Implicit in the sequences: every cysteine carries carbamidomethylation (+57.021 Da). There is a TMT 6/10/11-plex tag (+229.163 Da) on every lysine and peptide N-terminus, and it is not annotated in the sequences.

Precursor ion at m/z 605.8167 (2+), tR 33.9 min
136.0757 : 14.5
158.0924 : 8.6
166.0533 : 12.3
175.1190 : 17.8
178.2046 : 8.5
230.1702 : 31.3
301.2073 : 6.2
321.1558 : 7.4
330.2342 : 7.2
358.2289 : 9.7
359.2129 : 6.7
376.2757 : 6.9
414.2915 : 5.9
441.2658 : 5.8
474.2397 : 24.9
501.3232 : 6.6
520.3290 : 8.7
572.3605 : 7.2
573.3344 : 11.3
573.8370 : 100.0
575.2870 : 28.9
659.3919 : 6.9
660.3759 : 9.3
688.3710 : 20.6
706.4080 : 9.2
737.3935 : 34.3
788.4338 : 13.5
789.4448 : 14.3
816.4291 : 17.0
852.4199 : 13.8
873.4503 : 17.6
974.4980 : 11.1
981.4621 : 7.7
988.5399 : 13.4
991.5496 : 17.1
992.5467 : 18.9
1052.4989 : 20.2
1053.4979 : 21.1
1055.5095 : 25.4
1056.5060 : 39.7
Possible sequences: {"EDTIQGYR": "99%"}
Molecular formula: C49[13C]4H84N13[15N]O18 | Monoisotopic mass: 1209.6193 Da | Bonds covered: 7 of 7 | Species: Mus musculus | Neutral mass: 1209.619 Da
Identified fragments:
136.0757 : 14.5 = Imm-Y
158.0924 : 8.6 = y1-17
166.0533 : 12.3 = n/a
175.1190 : 17.8 = y1
178.2046 : 8.5 = n/a
230.1702 : 31.3 = tag ion
301.2073 : 6.2 = n/a
321.1558 : 7.4 = y2-17
330.2342 : 7.2 = n/a
358.2289 : 9.7 = n/a
359.2129 : 6.7 = b1
376.2757 : 6.9 = n/a
414.2915 : 5.9 = n/a
441.2658 : 5.8 = n/a
474.2397 : 24.9 = b2
501.3232 : 6.6 = n/a
520.3290 : 8.7 = n/a
572.3605 : 7.2 = n/a
573.3344 : 11.3 = n/a
573.8370 : 100.0 = n/a
575.2870 : 28.9 = b3
659.3919 : 6.9 = n/a
660.3759 : 9.3 = a4
688.3710 : 20.6 = b4
706.4080 : 9.2 = n/a
737.3935 : 34.3 = y6
788.4338 : 13.5 = a5
789.4448 : 14.3 = n/a
816.4291 : 17.0 = b5
852.4199 : 13.8 = y7
873.4503 : 17.6 = b6
974.4980 : 11.1 = n/a
981.4621 : 7.7 = n/a
988.5399 : 13.4 = n/a
991.5496 : 17.1 = n/a
992.5467 : 18.9 = n/a
1052.4989 : 20.2 = n/a
1053.4979 : 21.1 = n/a
1055.5095 : 25.4 = n/a
1056.5060 : 39.7 = n/a

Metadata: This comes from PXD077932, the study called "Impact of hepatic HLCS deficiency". Organism of origin: Mus musculus. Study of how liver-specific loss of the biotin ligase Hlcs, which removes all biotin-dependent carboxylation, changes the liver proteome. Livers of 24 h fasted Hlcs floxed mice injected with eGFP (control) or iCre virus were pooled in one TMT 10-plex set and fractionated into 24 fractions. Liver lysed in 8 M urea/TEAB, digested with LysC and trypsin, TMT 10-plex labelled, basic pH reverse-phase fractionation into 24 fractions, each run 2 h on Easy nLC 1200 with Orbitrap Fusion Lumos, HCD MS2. Recorded for this sample: run type: fraction series; material: liver; genotype: Hlcs floxed; time: 24 h fasted; tmt mix: eGFP-injected control and iCre-injected Hlcs liver knockout; fraction: 6. Digestion protease: trypsin. Mass spectrometer Orbitrap Fusion Lumos, fragmentation HCD.